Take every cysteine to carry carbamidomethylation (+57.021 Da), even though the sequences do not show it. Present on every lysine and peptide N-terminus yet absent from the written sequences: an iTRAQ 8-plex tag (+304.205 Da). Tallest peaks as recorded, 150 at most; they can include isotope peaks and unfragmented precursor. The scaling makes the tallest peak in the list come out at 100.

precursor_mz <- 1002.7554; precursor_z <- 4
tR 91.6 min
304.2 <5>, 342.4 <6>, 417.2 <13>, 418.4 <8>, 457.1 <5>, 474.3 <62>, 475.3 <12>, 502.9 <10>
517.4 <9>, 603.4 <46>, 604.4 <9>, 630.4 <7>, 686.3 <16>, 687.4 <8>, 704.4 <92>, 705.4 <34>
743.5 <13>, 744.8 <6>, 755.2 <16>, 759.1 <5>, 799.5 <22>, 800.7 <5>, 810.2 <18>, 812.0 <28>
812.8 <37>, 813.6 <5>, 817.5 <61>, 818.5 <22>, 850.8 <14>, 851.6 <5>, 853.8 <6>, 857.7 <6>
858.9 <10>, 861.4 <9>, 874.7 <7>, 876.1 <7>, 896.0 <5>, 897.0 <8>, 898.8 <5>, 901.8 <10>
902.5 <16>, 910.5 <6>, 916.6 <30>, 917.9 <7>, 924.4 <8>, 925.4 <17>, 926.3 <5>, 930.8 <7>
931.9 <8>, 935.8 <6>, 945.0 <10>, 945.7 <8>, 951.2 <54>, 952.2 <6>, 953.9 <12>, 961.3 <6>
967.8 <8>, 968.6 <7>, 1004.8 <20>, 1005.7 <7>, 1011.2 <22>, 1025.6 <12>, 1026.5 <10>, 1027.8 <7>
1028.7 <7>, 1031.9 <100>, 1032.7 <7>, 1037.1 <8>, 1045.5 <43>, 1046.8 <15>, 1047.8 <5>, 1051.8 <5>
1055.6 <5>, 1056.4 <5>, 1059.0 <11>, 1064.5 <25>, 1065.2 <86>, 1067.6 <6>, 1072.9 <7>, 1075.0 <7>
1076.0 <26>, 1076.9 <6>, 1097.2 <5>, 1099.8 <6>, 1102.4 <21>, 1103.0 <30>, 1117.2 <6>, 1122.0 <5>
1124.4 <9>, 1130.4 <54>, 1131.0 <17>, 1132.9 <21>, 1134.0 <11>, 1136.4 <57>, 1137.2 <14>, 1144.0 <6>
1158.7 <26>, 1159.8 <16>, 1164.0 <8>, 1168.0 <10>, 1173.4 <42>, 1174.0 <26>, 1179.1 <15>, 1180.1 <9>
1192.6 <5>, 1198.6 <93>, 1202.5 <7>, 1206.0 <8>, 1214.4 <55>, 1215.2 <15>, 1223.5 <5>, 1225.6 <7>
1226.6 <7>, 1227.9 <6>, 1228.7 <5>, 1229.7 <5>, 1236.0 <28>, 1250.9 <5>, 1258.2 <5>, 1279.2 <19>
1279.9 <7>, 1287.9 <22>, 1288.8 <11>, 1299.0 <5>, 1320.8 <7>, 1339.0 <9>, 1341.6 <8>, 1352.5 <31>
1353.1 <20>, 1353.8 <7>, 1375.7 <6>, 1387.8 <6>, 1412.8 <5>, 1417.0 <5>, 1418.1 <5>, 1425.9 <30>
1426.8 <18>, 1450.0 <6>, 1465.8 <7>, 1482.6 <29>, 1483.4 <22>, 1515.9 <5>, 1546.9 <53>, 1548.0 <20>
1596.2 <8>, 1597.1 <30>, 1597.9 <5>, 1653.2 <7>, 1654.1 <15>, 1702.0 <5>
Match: LVLLNM(ox)PGPPRNPEGDENYM(ox)EFLEVLTEGLER
How sure: 0.99
Formula: C169[13C]7H279N44[15N]O57S2; Calculated monoisotopic mass: 4006.9963 Da; Bond coverage: 20 of 31; Precursor neutral mass: 4006.992 Da; Stretches of unproven order: L1-V2, M6-G8, P9-R11, P13-D16, F22-L23, E31-R32
Peaks accounted for: 304.2 is y(2), 417.2 is y(3), 474.3 is y(4), 603.4 is y(5), 704.4 is y(6), 817.5 is y(7), 916.6 is y(8), 1045.5 is y(9), 951.2 is y(24)(3+), 517.4 is b(2), 743.5 is b(4), 857.7 is b(5), 755.2 is b(11)(2+), 812.0 is b(12)(2+), 1011.2 is b(16)(2+), 1076.0 is b(17)(2+), 1132.9 is b(18)(2+), 1214.4 is b(19)(2+), 1287.9 is b(20)(2+), 1352.5 is b(21)(2+), 1482.6 is b(23)(2+), 1546.9 is b(24)(2+), 799.5 is y(7)-H2O, 1702.0 is b(13)-H2O, 1158.7 is y(10) or b(8), 1425.9 is y(24)(2+) or b(22)(2+), 475.3 is y(4)+i, 604.4 is y(5)+i, 705.4 is y(6)+i, 800.7 is y(7)-H2O+i, 818.5 is y(7)+i

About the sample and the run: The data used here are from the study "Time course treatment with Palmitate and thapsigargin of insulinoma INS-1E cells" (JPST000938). Source species: Rattus rattus. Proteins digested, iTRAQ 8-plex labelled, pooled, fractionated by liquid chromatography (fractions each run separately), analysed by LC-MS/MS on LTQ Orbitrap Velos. The sample: material: INS-1E insulinoma cells; strain: INS-1E. enzyme=trypsin. Instrument and fragmentation method: LTQ Orbitrap Velos, CID. MS2 resolution: low (0.5 m/z tolerance).